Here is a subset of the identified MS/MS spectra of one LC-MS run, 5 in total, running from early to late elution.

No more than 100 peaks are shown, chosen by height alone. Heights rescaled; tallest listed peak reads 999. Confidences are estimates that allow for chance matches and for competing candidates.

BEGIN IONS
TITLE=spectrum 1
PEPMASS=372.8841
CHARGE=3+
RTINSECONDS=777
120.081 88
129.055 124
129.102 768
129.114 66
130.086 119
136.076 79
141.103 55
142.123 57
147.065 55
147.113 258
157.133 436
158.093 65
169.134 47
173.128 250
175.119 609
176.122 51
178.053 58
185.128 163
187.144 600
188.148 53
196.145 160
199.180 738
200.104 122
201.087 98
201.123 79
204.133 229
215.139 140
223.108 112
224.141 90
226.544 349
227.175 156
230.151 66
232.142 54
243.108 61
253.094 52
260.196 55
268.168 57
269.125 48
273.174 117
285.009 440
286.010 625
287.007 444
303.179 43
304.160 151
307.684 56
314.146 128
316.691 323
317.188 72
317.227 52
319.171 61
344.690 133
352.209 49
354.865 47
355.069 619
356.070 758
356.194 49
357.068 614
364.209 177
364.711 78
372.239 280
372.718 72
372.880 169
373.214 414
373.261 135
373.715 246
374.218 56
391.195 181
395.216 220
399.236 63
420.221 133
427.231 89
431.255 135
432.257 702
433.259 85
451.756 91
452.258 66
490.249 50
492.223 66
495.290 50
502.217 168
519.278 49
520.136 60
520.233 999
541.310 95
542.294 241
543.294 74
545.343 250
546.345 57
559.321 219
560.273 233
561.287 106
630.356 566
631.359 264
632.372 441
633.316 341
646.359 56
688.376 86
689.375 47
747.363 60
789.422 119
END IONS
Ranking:
1. TLLTKEQQR (highly likely, 90%)
Monoisotopic mass: 1115.6299 Da | Error: +0.5 ppm | Explained intensity: 13% | Bond coverage: 6 of 8 | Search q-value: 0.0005 | Order taken from the database: T1-L2, E6-Q7
Matched peaks: 175.119 (y1 +R) | 303.179 (y2 +Q) | 560.273 (y4 +EQ) | 688.376 (y5 +K) | 344.690 (y5(2+)) | 789.422 (y6 +T) | 395.216 (y6(2+)) | 451.756 (y7(2+) +L) | 215.139 (b2 +TL) | 158.093 (y1-NH3) | 187.144 (a2) | 129.114 (Imm-R) | 176.122 (y1 13C) | 188.148 (a2 13C) | 452.258 (y7(2+) 13C) | 689.375 (y5 13C)

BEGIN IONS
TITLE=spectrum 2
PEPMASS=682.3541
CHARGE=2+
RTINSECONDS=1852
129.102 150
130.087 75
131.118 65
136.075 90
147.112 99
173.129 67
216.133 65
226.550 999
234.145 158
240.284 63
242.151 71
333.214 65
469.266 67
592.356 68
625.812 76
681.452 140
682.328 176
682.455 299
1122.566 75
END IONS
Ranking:
1. IQGEHFYGVVSK (highly likely, 90%)
Monoisotopic mass: 1362.6932 Da | Error: +0.3 ppm | Explained intensity: 32% | Bond coverage: 5 of 11 | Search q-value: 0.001 | Protein match: Flavodoxin-like domain-containing protein (FOMPIDRAFT_100095, S8FHW4) | Order taken from the database: G3-V9
Matched peaks: 147.112 (y1 +K) | 234.145 (y2 +S) | 333.214 (y3 +V) | 1122.566 (y10) | 625.812 (y11(2+) +Q) | 242.151 (b2 +IQ) | 129.102 (y1-H2O) | 130.087 (y1-NH3) | 216.133 (y2-H2O) | 136.075 (Imm-Y)

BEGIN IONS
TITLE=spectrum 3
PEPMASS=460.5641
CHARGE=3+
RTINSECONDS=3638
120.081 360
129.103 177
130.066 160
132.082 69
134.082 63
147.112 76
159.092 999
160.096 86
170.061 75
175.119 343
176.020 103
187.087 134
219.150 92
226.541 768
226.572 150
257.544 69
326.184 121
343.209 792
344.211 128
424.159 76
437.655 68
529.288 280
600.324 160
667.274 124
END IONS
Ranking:
1. DKMYELAWPAR (almost certain, 99%)
Monoisotopic mass: 1378.6704 Da | Error: +0.1 ppm | Explained intensity: 55% | Bond coverage: 5 of 10 | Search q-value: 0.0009 | Protein match: Uncharacterized protein (FOMPIDRAFT_161733, S8FP49) | Order taken from the database: D1-E5, P9-A10
Matched peaks: 175.119 (y1 +R) | 343.209 (y3 +PA) | 529.288 (y4 +W) | 600.324 (y5 +A) | 667.274 (b5) | 326.184 (y3-NH3) | 159.092 (Imm-W) | 160.096 (Imm-W 13C) | 344.211 (y3 13C)

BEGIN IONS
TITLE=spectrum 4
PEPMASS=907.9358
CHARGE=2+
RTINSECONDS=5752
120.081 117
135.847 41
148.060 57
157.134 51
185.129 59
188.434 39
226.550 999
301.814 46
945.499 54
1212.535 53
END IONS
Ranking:
1. ALFEDYMREGLTQLE (highly likely, 90%)
Monoisotopic mass: 1813.8557 Da | Error: +0.8 ppm | Explained intensity: 26% | Bond coverage: 4 of 14 | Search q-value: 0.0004 | Protein match: NAD-binding protein (FOMPIDRAFT_161313, S8E5A6) | Order taken from the database: A1-L2, F3-M7, R8-G10, L11-L14
Matched peaks: 148.060 (y1 +E) | 945.499 (y8) | 185.129 (b2 +AL) | 1212.535 (b10) | 157.134 (a2) | 120.081 (Imm-F)

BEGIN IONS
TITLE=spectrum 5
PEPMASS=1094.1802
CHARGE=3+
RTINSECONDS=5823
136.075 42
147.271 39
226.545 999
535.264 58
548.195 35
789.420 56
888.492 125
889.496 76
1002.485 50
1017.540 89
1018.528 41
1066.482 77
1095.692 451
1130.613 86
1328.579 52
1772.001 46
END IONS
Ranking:
1. RIQDYLVEITDGGLDYTFDC[+57.0215]TGNVNVM[+15.9949]R (highly likely, 90%)
Monoisotopic mass: 3279.5176 Da | Error: +0.3 ppm | Explained intensity: 28% | Bond coverage: 7 of 27 | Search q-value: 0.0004 | Protein match: S-(hydroxymethyl)glutathione dehydrogenase (FOMPIDRAFT_1022702, S8EE42) | Order taken from the database: R1-L6, T10-T17, F18-D19, C20-V24, N25-R28
Matched peaks: 535.264 (y4) | 1066.482 (y9) | 1328.579 (y11 +FD) | 789.420 (b6) | 888.492 (b7 +V) | 1017.540 (b8 +E) | 1130.613 (b9 +I) | 136.075 (Imm-Y) | 889.496 (b7 13C)

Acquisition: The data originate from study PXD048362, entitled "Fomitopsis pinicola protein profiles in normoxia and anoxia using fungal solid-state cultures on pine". The material is from Fomitopsis pinicola. For digestion, trypsin was used. The instrument used was Orbitrap Exploris 480.